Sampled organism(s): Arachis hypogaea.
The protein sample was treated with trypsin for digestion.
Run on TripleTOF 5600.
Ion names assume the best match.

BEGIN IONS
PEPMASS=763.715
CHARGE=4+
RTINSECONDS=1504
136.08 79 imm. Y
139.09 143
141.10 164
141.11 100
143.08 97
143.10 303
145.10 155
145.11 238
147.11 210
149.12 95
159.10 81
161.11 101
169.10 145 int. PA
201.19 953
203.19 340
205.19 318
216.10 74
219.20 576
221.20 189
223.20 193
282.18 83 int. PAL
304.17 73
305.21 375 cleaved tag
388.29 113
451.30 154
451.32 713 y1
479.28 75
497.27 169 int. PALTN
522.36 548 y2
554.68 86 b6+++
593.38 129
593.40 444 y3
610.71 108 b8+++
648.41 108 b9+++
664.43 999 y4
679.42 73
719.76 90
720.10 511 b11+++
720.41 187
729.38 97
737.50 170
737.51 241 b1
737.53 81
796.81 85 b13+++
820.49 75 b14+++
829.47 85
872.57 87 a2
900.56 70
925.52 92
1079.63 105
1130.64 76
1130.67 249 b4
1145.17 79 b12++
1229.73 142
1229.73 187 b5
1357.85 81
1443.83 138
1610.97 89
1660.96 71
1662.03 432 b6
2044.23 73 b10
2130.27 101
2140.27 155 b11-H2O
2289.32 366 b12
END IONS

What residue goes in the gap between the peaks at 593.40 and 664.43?
A residue mass of 71.04, that of alanine (A), matches the observed gap of 71.03.

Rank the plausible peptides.
[+304.2054]-K[+304.2054]YTEVK[+304.2054]PALTNMVAAAK[+304.2054], 99%

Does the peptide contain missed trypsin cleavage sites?
Missed cleavage count: 1; located after K1.

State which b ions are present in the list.
b1, b4, b5, b6, b8, b9, b10, b11, b12, b13 and b14.

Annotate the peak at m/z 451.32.
The ion observed at m/z 451.32 is y1. It represents the last residue (K), charge 1+.

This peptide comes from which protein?
5-methyltetrahydropteroyltriglutamate--homocysteine S-methyltransferase (Ahy_B06g084100, A0A444YR86), residues 777 to 793; it is shared, with other genes numbering 1.